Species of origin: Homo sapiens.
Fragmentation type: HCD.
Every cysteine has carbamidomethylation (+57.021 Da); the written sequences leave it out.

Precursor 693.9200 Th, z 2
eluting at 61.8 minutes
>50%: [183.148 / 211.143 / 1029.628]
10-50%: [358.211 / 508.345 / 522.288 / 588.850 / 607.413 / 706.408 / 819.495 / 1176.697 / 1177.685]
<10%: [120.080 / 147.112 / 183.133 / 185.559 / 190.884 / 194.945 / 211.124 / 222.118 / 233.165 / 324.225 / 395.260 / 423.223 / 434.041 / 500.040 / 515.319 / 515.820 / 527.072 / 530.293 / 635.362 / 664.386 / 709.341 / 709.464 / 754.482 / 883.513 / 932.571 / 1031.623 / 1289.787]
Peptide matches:
#1 PLFPLLALVFEK 99%
Mass error: -4.9 ppm | Bond coverage: 9 of 11
Labelled peaks:
m/z 120.080: imm(F)
m/z 147.112: y1
m/z 183.148: a2
m/z 211.143: b2
m/z 324.225: internal PLL
m/z 358.211: b3
m/z 395.260: internal PLLA
m/z 423.223: y3
m/z 508.345: internal PLLAL
m/z 515.319: y9^2
m/z 515.820: y9^2 isotope
m/z 522.288: y4
m/z 588.850: y10^2
m/z 607.413: internal PLLALV
m/z 706.408: y6
m/z 819.495: y7
m/z 932.571: y8
m/z 1029.628: y9
m/z 1176.697: y10
m/z 1289.787: y11